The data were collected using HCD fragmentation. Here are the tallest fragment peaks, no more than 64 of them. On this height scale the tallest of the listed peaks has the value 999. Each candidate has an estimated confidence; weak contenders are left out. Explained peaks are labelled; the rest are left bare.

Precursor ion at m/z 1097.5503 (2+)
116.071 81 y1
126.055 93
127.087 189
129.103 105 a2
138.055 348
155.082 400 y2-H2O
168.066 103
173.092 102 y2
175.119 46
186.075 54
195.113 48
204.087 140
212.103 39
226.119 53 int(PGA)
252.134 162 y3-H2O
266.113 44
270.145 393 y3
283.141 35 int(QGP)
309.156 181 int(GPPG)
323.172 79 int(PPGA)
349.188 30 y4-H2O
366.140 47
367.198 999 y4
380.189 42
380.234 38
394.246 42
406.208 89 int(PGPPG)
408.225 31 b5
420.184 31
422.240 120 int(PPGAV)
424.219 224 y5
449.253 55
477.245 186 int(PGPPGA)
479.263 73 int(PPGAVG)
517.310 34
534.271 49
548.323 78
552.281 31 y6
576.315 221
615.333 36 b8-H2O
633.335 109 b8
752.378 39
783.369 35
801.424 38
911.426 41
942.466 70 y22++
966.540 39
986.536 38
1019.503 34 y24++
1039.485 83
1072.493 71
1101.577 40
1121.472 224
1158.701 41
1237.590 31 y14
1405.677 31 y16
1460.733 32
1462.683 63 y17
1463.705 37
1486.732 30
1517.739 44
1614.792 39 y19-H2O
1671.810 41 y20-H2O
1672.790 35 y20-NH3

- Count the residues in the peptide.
  Number of residues: 26.

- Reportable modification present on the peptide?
  The answer is no.

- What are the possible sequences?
  GVPGPPGAVGPAGKDGEAGAQGPPGP
Assignment confidence: confident

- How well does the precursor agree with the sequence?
  The theoretical m/z is 1097.5480, which gives an error of +2.1 ppm.

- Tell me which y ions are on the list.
  y1, y2, y3, y4, y5, y6, y14, y16, y17, y22 and y24.

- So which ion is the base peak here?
  The peak at m/z 367.198 is the ion y4, which here means the last 4 residues (PPGP), charge 1+.